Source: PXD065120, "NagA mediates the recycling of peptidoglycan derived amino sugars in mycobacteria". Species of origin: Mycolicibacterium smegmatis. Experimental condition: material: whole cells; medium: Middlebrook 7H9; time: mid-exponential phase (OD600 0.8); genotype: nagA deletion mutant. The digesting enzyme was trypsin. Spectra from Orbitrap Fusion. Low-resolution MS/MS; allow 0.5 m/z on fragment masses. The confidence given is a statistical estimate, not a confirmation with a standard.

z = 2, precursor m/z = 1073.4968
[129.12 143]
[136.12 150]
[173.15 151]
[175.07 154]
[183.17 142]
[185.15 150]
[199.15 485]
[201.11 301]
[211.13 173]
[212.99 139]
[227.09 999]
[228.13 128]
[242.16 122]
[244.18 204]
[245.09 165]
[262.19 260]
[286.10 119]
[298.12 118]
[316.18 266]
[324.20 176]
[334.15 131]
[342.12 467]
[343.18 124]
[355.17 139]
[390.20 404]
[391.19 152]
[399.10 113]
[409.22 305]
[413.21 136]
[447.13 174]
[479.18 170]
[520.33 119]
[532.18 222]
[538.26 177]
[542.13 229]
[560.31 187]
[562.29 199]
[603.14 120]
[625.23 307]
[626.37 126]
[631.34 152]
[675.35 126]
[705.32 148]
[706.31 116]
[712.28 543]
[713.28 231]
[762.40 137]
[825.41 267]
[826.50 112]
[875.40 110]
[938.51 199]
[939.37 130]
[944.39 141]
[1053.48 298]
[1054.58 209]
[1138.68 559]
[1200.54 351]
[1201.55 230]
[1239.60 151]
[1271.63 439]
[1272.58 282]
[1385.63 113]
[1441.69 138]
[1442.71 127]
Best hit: AEDPEYGLAFDLLSSEFDK (very high, 99%)
Mods: none
Formula: C97H140N20O35
Mass error: +0.0 ppm
Backbone bonds with an ion: 16 of 18
Protein match: Zinc-ribbon domain-containing protein (MSMEI_2944, I7FL11)
Location: 126-144
Neutral mass: 2144.979 Da
Order not shown by the fragments: A1-E2, D18-K19
Assigned peaks: 129.12 (y1-H2O), 136.12 (imm Y), 173.15 (a2), 183.17 (b2-H2O), 201.11 (b2), 244.18 (y2-H2O), 262.19 (y2), 298.12 (b3-H2O), 316.18 (b3), 409.22 (y3), 413.21 (b4), 520.33 (y4-H2O), 538.26 (y4), 542.13 (b5), 625.23 (y5), 626.37 (y5 M+1), 705.32 (b6), 712.28 (y6), 713.28 (y6 M+1), 762.40 (b7), 825.41 (y7), 826.50 (y7 M+1), 875.40 (b8), 938.51 (y8), 939.37 (y8 M+1), 1053.48 (y9), 1054.58 (y9 M+1), 1200.54 (y10), 1201.55 (y10 M+1), 1271.63 (y11), 1272.58 (y11 M+1), 1441.69 (y13), 1442.71 (y13 M+1)